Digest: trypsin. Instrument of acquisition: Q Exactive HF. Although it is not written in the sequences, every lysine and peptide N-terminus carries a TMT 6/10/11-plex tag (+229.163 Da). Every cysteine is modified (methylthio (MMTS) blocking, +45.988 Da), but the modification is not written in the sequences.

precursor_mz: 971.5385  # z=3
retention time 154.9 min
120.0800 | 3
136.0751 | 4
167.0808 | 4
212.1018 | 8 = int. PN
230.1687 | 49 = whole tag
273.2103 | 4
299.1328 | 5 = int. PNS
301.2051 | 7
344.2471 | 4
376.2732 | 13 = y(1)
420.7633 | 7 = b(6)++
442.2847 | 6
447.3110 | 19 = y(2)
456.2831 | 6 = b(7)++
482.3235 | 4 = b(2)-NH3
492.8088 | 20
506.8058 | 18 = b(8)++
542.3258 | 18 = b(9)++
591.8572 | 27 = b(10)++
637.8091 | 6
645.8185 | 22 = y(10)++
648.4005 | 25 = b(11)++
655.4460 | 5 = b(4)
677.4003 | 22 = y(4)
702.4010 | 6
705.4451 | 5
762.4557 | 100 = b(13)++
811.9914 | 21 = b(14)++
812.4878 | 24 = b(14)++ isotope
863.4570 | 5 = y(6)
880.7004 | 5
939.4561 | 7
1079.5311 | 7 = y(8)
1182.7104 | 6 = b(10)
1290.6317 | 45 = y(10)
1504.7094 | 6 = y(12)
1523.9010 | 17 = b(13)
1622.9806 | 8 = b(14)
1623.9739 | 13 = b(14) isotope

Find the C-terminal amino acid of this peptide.
Lysine [K].

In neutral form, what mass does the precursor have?
Result 2911.594 Da; calc: (m/z − 1.00728) × 3.

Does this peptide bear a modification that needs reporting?
No.

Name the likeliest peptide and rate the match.
RLVGQGATAVLLDVPNSEGETEAK (prob. 0.99)

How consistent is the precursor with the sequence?
Calculated m/z: 971.5413; error: -2.9 ppm.

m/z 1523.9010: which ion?
At m/z 1523.9010: b(13), corresponding to the first 13 residues (RLVGQGATAVLLD), charge 1+.

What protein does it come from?
3-hydroxyacyl-CoA dehydrogenase type-2 (Hsd17b10, O70351, Rattus norvegicus), residues 29 to 52.

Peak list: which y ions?
y1, y2, y4, y6, y8, y10 and y12.